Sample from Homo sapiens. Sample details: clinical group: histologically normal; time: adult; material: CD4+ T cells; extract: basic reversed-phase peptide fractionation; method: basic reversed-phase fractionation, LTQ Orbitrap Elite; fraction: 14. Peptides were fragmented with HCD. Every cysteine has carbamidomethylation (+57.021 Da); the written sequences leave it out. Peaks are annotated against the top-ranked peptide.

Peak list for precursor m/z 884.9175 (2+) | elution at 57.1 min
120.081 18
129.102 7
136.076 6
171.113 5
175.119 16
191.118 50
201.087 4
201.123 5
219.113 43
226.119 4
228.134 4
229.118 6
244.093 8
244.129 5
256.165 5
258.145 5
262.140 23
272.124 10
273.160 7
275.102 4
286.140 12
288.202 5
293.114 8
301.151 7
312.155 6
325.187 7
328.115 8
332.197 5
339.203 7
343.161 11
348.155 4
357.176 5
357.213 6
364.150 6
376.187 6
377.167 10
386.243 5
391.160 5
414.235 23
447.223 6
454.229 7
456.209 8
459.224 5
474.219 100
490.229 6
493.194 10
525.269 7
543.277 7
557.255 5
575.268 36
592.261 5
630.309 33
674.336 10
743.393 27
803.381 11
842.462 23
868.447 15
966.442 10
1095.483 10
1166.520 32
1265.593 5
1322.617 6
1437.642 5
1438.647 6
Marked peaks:
y2	262.140
y3	377.167
y4	474.219
y5	575.268
y6	674.336
y10	1166.520
y11	1265.593
y12	1322.617
y13	1437.642
b2	219.113
b3	332.197
b4	447.223
y1-18	129.102
y2-18	244.129
y4-18	456.209
y5-18	557.255
a2	191.118
internal VA	171.113
internal AE	201.087
internal VT	201.123
internal GVA	228.134
internal LD	229.118
internal DGV	272.124
internal EY-18	275.102
internal LDG	286.140
internal EY	293.114
internal PDD	328.115
internal DGVA	343.161
internal GVAE	357.176
internal AEY	364.150
internal FLD	376.187
internal AEYE	493.194
Imm-F	120.081
Imm-Y	136.076
y13 M+1	1438.647
Possible sequences: {"AFLDGVAEYEVTPDDK": "99%"}
Modifications: none
Formula: C79H117N17O29
Matched intensity: 63%
Bonds covered: 10 of 15
Observed mass: 1767.820 Da